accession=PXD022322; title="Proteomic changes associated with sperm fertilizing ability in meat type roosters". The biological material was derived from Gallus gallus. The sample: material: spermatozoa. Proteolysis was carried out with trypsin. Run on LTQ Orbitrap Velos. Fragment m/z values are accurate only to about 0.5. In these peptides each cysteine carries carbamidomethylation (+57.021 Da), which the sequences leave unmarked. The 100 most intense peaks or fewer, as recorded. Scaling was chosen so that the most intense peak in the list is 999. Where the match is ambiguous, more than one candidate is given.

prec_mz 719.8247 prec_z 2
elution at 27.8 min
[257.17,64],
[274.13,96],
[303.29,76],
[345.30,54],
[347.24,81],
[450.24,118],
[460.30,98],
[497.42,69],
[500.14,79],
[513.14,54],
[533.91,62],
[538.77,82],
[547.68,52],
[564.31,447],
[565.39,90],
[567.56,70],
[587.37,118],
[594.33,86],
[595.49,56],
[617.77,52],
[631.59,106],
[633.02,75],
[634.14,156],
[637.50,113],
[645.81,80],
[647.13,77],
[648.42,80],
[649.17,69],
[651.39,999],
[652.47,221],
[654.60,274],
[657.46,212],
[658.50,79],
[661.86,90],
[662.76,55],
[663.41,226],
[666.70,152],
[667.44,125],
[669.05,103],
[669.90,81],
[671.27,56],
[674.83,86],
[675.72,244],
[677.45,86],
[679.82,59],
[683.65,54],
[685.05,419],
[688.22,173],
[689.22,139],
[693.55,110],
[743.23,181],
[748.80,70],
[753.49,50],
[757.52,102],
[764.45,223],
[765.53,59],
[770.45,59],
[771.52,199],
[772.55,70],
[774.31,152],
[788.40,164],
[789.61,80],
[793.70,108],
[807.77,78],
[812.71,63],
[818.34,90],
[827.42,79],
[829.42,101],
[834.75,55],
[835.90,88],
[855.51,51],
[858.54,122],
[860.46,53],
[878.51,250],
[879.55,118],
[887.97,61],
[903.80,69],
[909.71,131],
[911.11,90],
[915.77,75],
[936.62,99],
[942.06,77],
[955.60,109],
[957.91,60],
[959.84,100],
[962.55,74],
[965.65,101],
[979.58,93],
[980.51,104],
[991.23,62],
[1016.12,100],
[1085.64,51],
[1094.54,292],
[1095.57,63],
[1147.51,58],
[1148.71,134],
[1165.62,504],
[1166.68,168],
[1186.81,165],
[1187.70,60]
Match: LCADTNLSNM(ox)QR
Reliability: 99%
Chemical formula: C55H95N19O22S2
Mass error: +0.6 ppm
Explained intensity: 39%
Protein's organism: Gallus gallus
Neutral mass: 1437.635 Da
Assigned peaks: y(5) = 651.39, y(10) = 1165.62, y(4) = 564.31, y(9) = 1094.54, y(7) = 878.51, y(11)++ = 663.41, y(6) = 764.45, y(5) iso1 = 652.47, y(10) iso1 = 1166.68, b(7) = 788.40, b(8)-NH3 = 858.54, y(3) = 450.24, y(7) iso1 = 879.55, b(4) = 460.30, b(2) = 274.13, y(8) = 979.58, y(4) iso1 = 565.39, y(2) = 303.29, y(8)-NH3 = 962.55, y(9) iso1 = 1095.57, b(7)-H2O = 770.45, y(6) iso1 = 765.53, y(10)-H2O = 1147.51, b(3) = 345.30, y(7)-H2O = 860.46